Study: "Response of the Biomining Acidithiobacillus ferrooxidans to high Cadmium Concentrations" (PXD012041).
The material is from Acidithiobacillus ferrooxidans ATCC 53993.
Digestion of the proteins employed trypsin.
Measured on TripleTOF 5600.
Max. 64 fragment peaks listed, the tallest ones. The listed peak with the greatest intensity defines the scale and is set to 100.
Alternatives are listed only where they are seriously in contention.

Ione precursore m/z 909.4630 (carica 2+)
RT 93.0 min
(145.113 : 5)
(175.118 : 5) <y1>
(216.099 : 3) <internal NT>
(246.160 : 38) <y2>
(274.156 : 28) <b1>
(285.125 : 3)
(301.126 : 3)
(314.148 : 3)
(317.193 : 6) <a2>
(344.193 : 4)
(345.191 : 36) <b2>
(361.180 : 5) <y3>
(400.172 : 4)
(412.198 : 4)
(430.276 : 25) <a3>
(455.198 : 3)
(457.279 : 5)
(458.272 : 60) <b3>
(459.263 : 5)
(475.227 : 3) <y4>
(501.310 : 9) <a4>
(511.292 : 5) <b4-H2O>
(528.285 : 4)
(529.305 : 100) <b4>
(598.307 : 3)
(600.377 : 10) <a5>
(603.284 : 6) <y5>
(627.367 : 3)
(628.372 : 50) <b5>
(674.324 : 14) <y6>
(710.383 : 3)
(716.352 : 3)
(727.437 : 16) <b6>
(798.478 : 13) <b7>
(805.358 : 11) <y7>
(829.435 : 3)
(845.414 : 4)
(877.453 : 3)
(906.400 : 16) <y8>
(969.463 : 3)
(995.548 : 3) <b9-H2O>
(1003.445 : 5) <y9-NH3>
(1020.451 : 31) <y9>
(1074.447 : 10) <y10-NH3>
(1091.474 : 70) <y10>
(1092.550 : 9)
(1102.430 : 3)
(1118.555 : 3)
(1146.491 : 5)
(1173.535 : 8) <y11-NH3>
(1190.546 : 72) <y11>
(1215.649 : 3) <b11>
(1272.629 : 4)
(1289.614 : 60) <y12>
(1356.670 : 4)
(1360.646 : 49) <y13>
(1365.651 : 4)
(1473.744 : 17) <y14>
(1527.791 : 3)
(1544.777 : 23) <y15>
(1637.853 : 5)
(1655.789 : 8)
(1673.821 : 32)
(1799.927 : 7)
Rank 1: [iTRAQ4plex]-EALAVVANTMAQNDAR
Match confidence: 99%
Modifications: an iTRAQ 4-plex tag on the N-terminus; Calculated monoisotopic mass: 1816.9223 Da; Precursor mass error: -6.0 ppm; Share of listed intensity explained: 84%; Backbone bonds with an ion: 15 of 15; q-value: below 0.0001; From protein: Beta sliding clamp (DN052_12735, A0A2W1KDE2); Residues: 136-151; Measured neutral mass: 1816.911 Da; Stretches of unproven order: none